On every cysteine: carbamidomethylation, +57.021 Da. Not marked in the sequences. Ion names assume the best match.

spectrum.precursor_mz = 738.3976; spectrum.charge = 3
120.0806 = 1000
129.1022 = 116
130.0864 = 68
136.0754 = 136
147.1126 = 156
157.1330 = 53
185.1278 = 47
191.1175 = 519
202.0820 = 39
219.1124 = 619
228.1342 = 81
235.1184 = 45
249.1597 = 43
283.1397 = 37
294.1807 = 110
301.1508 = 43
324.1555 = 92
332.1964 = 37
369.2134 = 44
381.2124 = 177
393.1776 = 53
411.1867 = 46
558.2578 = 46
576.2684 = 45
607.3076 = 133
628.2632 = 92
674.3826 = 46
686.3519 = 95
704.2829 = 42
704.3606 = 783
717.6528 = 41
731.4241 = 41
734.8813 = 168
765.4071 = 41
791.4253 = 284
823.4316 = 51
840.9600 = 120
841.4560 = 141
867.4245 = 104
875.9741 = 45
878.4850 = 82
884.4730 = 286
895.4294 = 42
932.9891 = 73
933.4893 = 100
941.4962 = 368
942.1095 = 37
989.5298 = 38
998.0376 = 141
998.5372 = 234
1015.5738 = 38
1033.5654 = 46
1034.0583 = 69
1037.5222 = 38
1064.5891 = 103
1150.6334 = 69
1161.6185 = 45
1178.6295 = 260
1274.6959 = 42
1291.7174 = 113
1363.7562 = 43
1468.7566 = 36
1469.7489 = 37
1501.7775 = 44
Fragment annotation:
y1 +K 147.1126
y2 +F 294.1807
y3 +S 381.2124
y5 +PE 607.3076
y6 +P 704.3606
y7 +Y 867.4245
y9 +GL 1037.5222
y12 +FQR 1468.7566
y12++ 734.8813
y13++ +L 791.4253
y14++ +V 840.9600
y15++ +S 884.4730
y16++ +N 941.4962
y17++ +I 998.0376
y18++ +A 1033.5654
b2 +FA 219.1124
b3 +I 332.1964
y1-H2O 129.1022
y1-NH3 130.0864
y6-H2O 686.3519
y16-NH3++ 932.9891
y17-NH3++ 989.5298
a2 191.1175
int AI-CO 157.1330
int AI 185.1278
int NS 202.0820
int IN 228.1342
int NSV-H2O 283.1397
int NSV 301.1508
int PPE 324.1555
int PPES 411.1867
int PPESF 558.2578
imm F 120.0806
imm Y 136.0754
y14++ iso1 841.4560
y16-NH3++ iso1 933.4893
y17++ iso1 998.5372
y18++ iso1 1034.0583
y12 iso1 1469.7489
ID: FAINSVLFQRGLYPPESFK [0.99]
Molecular formula: C106H157N25O27
Precursor mass error: +1.3 ppm
Bond coverage: 14 of 18
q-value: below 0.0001
Protein match: Mitotic spindle assembly checkpoint protein MAD2A (LOC113502292, A0A7E5WFY1)
Residues: 25-43
Protein's organism: Trichoplusia ni
Stretches of unproven order: F8-R10, G11-L12, P15-E16

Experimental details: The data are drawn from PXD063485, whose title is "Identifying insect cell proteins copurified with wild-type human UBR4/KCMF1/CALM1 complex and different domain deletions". The sample derives from Trichoplusia ni. Sample conditions: strain: High Five cells; material: purified recombinant human UBR4/KCMF1/CALM1 complex with copurified insect proteins; extract: HisTrap affinity and size-exclusion purification. Proteolysis was carried out with trypsin. Spectra from Orbitrap Exploris 480, fragmentation method HCD.